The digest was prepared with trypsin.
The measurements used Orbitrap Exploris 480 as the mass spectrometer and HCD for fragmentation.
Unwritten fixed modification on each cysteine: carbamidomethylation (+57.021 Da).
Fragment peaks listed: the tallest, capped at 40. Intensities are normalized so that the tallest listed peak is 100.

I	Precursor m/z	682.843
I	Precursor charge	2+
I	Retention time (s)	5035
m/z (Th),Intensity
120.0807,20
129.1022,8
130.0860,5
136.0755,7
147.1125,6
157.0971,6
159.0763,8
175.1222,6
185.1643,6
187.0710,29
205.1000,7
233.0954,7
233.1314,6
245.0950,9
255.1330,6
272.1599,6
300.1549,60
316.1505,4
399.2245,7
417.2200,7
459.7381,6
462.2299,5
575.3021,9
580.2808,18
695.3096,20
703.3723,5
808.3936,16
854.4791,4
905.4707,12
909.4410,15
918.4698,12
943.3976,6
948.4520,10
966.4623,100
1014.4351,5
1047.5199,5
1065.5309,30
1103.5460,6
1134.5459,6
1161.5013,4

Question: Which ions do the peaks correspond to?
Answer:
ion	m/z
y4	417.2200
y5 +Y	580.2808
y6 +D	695.3096
y7 +L	808.3936
y8 +T	909.4410
y9 +G	966.4623
y10 +V	1065.5309
b2 +DA	187.0710
b3 +L	300.1549
b4 +V	399.2245
y10-H2O	1047.5199
a2	159.0763
a3	272.1599
VG-CO internal	129.1022
VG internal	157.0971
immonium Y	136.0755

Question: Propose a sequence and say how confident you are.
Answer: DALVGTLDYGGQR (confidence 0.99)

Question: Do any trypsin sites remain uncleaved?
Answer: No missed cleavages.

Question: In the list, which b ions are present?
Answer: b2, b3 and b4.

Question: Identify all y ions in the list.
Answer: y4, y5, y6, y7, y8, y9 and y10.